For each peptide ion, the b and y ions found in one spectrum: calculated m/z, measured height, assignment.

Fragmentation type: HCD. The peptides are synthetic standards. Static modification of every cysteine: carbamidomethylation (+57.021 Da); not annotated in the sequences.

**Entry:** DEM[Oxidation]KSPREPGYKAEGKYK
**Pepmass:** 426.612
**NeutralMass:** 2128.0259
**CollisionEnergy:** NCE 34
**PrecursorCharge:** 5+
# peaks
    147.113 (Intensität 73.0) "y1"
    219.639 (Intensität 5.0) "y3++"
    245.077 (Intensität 49.0) "b2"
    248.150 (Intensität 81.0) "y4++"
    310.176 (Intensität 100.0) "y2"
    312.671 (Intensität 6.0) "y5++"
    330.483 (Intensität 7.0) "b8+++"
    348.190 (Intensität 42.0) "y6++"
    380.873 (Intensität 90.0) "y10+++"
    392.112 (Intensität 11.0) "b3"
    412.237 (Intensität 42.0) "y7++"
    438.271 (Intensität 7.0) "y3"
    493.769 (Intensität 21.0) "y8++"
    495.293 (Intensität 59.0) "y4"
    508.272 (Intensität 54.0) "y13+++"
    522.280 (Intensität 39.0) "y9++"
    537.283 (Intensität 73.0) "y14+++"
    570.806 (Intensität 25.0) "y10++"
    572.259 (Intensität 17.0) "b10++"
    579.981 (Intensität 16.0) "y15+++"
    624.335 (Intensität 60.0) "y5"
    653.790 (Intensität 12.0) "b11++"
    695.372 (Intensität 91.0) "y6"
    761.904 (Intensität 7.0) "y13++"
    823.467 (Intensität 10.0) "y7"
END

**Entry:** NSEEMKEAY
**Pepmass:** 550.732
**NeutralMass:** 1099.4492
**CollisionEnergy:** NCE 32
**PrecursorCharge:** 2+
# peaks
    182.081 (Intensität 100.0) "y1"
    202.082 (Intensität 50.0) "b2"
    253.118 (Intensität 21.0) "y2"
    331.125 (Intensität 19.0) "b3"
    382.161 (Intensität 3.0) "y3"
    424.676 (Intensität 2.0) "b7++"
    460.167 (Intensität 13.0) "b4"
    510.256 (Intensität 39.0) "y4"
    591.208 (Intensität 5.0) "b5"
    641.296 (Intensität 31.0) "y5"
    719.303 (Intensität 5.0) "b6"
    770.339 (Intensität 31.0) "y6"
    848.345 (Intensität 13.0) "b7"
    899.382 (Intensität 17.0) "y7"
    919.383 (Intensität 11.0) "b8"
    986.414 (Intensität 6.0) "y8"
END

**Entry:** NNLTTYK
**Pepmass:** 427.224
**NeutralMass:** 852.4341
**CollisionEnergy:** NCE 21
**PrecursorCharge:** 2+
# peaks
    147.113 (Intensität 21.0) "y1"
    229.093 (Intensität 65.0) "b2"
    310.176 (Intensität 19.0) "y2"
    313.181 (Intensität 2.0) "y5++"
    342.177 (Intensität 21.0) "b3"
    370.203 (Intensität 7.0) "y6++"
    411.224 (Intensität 42.0) "y3"
    443.225 (Intensität 4.0) "b4"
    512.271 (Intensität 92.0) "y4"
    625.356 (Intensität 100.0) "y5"
    739.398 (Intensität 26.0) "y6"
END

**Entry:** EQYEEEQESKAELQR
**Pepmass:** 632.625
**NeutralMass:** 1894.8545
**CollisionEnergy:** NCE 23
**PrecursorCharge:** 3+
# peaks
    258.108 (Intensität 15.0) "b2"
    372.722 (Intensität 2.0) "y6++"
    416.238 (Intensität 5.0) "y7++"
    480.759 (Intensität 7.0) "y8++"
    544.788 (Intensität 13.0) "y9++"
    545.304 (Intensität 8.0) "y4"
    609.310 (Intensität 35.0) "y10++"
    616.341 (Intensität 6.0) "y5"
    673.831 (Intensität 68.0) "y11++"
    738.352 (Intensität 65.0) "y12++"
    819.884 (Intensität 100.0) "y13++"
END

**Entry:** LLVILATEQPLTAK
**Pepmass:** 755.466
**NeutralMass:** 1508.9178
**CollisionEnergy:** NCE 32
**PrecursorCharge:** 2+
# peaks
    147.113 (Intensität 5.0) "y1"
    218.150 (Intensität 8.0) "y2"
    227.175 (Intensität 100.0) "b2"
    319.198 (Intensität 13.0) "y3"
    326.244 (Intensität 83.0) "b3"
    432.282 (Intensität 1.0) "y4"
    439.328 (Intensität 28.0) "b4"
    529.334 (Intensität 54.0) "y5"
    536.306 (Intensität 1.0) "y10++"
    552.412 (Intensität 5.0) "b5"
    623.449 (Intensität 2.0) "b6"
    657.393 (Intensität 9.0) "y6"
    786.436 (Intensität 13.0) "y7"
    887.483 (Intensität 39.0) "y8"
    958.520 (Intensität 67.0) "y9"
    1071.604 (Intensität 51.0) "y10"
    1184.688 (Intensität 26.0) "y11"
    1283.757 (Intensität 9.0) "y12"
END

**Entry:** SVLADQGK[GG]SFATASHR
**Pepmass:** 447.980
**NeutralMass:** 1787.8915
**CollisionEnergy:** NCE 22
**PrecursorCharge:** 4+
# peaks
    175.119 (Intensität 3.0) "y1"
    187.108 (Intensität 27.0) "b2"
    200.109 (Intensität 1.0) "y3++"
    286.151 (Intensität 4.0) "y5++"
    300.192 (Intensität 3.0) "b3"
    312.178 (Intensität 2.0) "y2"
    321.670 (Intensität 3.0) "y6++"
    392.535 (Intensität 2.0) "y10+++"
    395.204 (Intensität 4.0) "y7++"
    399.210 (Intensität 8.0) "y3"
    438.720 (Intensität 7.0) "y8++"
    470.247 (Intensität 8.0) "y4"
    473.564 (Intensität 6.0) "y12+++"
    497.243 (Intensität 21.0) "y13+++"
    534.938 (Intensität 100.0) "y14+++"
    567.960 (Intensität 2.0) "y15+++"
    571.295 (Intensität 14.0) "y5"
    588.299 (Intensität 10.0) "y10++"
    642.332 (Intensität 8.0) "y6"
    652.329 (Intensität 6.0) "y11++"
    709.842 (Intensität 29.0) "y12++"
    745.361 (Intensität 16.0) "y13++"
    876.432 (Intensität 2.0) "y8"
END

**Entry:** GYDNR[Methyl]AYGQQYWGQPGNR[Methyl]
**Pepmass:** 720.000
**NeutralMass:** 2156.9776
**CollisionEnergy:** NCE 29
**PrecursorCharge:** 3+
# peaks
    189.135 (Intensität 4.0) "y1"
    221.092 (Intensität 3.0) "b2"
    229.130 (Intensität 7.0) "y4++"
    360.199 (Intensität 4.0) "y3"
    414.709 (Intensität 7.0) "y7++"
    457.252 (Intensität 79.0) "y4"
    520.233 (Intensität 9.0) "b9++"
    584.263 (Intensität 18.0) "b10++"
    585.310 (Intensität 11.0) "y5"
    620.279 (Intensität 5.0) "b5"
    642.332 (Intensität 100.0) "y6"
    665.794 (Intensität 13.0) "b11++"
    691.316 (Intensität 9.0) "b6"
    758.834 (Intensität 10.0) "b12++"
    787.345 (Intensität 6.0) "b13++"
    828.411 (Intensität 68.0) "y7"
    851.374 (Intensität 2.0) "b14++"
    854.379 (Intensität 19.0) "b7"
    911.401 (Intensität 10.0) "b8"
    969.454 (Intensität 4.0) "y16++"
    991.474 (Intensität 31.0) "y8"
    1039.459 (Intensität 21.0) "b9"
    1119.533 (Intensität 5.0) "y9"
    1167.518 (Intensität 22.0) "b10"
    1330.581 (Intensität 22.0) "b11"
    1516.660 (Intensität 1.0) "b12"
    1573.682 (Intensität 2.0) "b13"
END